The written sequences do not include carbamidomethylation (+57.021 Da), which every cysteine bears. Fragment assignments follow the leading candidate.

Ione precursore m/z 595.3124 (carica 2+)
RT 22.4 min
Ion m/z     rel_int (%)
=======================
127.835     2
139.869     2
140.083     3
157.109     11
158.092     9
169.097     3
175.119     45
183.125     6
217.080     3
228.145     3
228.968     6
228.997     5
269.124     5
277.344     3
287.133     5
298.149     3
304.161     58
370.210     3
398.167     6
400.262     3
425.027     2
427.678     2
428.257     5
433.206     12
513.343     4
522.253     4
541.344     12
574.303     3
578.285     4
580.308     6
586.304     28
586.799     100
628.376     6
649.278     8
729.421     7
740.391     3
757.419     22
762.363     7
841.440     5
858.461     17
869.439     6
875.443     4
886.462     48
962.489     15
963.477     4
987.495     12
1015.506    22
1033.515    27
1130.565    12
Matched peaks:
y1-H2O: 157.109
y1-NH3: 158.092
y1: 175.119
int(SE): 217.080
b2: 228.145
y2-NH3: 287.133
b3-NH3: 298.149
y2: 304.161
b7-H2O++: 370.210
b4: 428.257
y3: 433.206
b5: 541.344
parent-H2O++: 586.304
parent-NH3++: 586.799
b6: 628.376
y5: 649.278
a7: 729.421
b7-NH3: 740.391
b7: 757.419
y6: 762.363
b8-NH3: 869.439
y7: 875.443
b8: 886.462
b9: 1015.506
y9: 1033.515
Candidate sequences:
  RASILSEEER: 99%
Mods: none; Chemical formula: C48H84N16O19; Calculated mass: 1188.6099 Da; Share of listed intensity explained: 77%; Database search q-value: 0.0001; Neutral mass: 1188.610 Da

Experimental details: Sample conditions: organism: Metallosphaera javensis; material: whole cells; treatment: none (host monoculture). For digestion, trypsin was used. The spectra come from Orbitrap Exploris 480, and fragmentation was by HCD.